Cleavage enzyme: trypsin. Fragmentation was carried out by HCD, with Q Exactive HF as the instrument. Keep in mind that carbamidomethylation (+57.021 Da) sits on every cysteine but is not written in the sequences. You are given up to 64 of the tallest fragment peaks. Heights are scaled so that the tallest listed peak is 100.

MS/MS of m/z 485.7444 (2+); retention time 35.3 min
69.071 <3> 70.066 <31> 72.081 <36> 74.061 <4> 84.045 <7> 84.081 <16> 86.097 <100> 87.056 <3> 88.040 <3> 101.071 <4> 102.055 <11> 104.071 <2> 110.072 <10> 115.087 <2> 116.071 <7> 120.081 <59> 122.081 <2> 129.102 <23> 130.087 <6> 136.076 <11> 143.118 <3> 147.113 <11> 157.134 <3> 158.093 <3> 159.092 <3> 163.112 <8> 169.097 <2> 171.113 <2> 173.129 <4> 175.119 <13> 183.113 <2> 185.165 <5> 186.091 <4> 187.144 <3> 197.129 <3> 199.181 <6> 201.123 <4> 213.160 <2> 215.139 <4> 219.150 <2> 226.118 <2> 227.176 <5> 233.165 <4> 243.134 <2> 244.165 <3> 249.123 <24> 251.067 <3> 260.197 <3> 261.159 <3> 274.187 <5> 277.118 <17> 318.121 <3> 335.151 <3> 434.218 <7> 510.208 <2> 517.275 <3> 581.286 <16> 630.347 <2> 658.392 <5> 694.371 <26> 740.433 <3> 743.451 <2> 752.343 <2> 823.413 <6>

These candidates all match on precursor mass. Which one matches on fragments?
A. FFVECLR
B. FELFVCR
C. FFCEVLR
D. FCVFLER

FELFVCR (B).

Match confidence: almost certain
Labelled peaks: 175.119 (y1 +R), 335.151 (y2 +C), 434.218 (y3 +V), 581.286 (y4 +F), 694.371 (y5 +L), 823.413 (y6 +E), 277.118 (b2 +FE), 158.093 (y1-NH3), 318.121 (y2-NH3), 249.123 (a2), 215.139 (internal EL-CO), 233.165 (internal LF-CO), 243.134 (internal EL), 261.159 (internal LF), 72.081 (V immonium), 84.045 (E-H2O immonium), 86.097 (L/I immonium), 102.055 (E immonium), 120.081 (F immonium)